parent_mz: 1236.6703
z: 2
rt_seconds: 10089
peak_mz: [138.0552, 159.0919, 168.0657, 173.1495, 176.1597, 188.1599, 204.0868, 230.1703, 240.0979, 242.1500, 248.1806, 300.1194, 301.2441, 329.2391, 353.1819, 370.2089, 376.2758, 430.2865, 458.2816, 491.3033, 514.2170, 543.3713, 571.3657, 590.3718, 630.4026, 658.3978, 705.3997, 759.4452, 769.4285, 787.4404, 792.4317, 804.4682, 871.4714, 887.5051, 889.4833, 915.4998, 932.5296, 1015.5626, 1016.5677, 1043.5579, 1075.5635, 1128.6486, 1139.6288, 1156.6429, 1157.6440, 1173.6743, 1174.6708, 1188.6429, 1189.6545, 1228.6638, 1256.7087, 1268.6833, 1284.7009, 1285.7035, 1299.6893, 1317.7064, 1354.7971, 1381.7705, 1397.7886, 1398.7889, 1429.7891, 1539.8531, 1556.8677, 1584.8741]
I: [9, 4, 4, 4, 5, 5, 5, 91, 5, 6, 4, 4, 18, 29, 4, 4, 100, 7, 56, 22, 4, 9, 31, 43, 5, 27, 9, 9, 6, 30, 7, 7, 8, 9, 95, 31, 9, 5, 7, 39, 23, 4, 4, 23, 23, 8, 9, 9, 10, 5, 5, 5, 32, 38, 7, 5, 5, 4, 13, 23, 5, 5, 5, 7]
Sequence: [+229.1629]-VELSEQQLQLWPSDVDK[+229.1629] [99%]
Modifications: a TMT 6/10/11-plex tag on the N-terminus and a TMT 6/10/11-plex tag on K17
Molecular formula: C105[13C]8H180N24[15N]2O35
Theoretical neutral mass: 2471.3313 Da
Error: -2.1 ppm
Share of listed intensity explained: 85%
Cleavages seen: 16 of 16
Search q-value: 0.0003
Species: Homo sapiens
Measured neutral mass: 2471.326 Da
Identified fragments: [(159.0919, "imm(W)"), (230.1703, "tag ion"), (242.1500, "int. QL"), (300.1194, "int. PSD"), (301.2441, "a1"), (329.2391, "b1"), (370.2089, "int. QQL"), (376.2758, "y1"), (430.2865, "a2"), (458.2816, "b2"), (491.3033, "y2"), (514.2170, "int. PSDVD"), (543.3713, "a3"), (571.3657, "b3"), (590.3718, "y3"), (630.4026, "a4"), (658.3978, "b4"), (705.3997, "y4"), (759.4452, "a5"), (769.4285, "b5-18"), (787.4404, "b5"), (792.4317, "y5"), (871.4714, "y6-18"), (887.5051, "a6"), (889.4833, "y6"), (915.4998, "b6"), (1015.5626, "a7"), (1043.5579, "b7"), (1075.5635, "y7"), (1128.6486, "a8"), (1156.6429, "b8"), (1157.6440, "b8 iso1"), (1188.6429, "y8"), (1189.6545, "y8 iso1"), (1256.7087, "a9"), (1284.7009, "b9"), (1285.7035, "b9 iso1"), (1299.6893, "y9-17"), (1397.7886, "b10"), (1429.7891, "y10")]

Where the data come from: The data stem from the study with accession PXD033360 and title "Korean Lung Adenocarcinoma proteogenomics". The sample is from Homo sapiens. Experimental condition: material: lung tissue; clinical group: never-smoker lung adenocarcinoma without EGFR or ALK alteration; extract: tryptic peptides, high-pH reversed-phase fraction, global proteome; fraction: 14. Protein digestion was performed with trypsin. Spectra were recorded on Q Exactive using HCD fragmentation.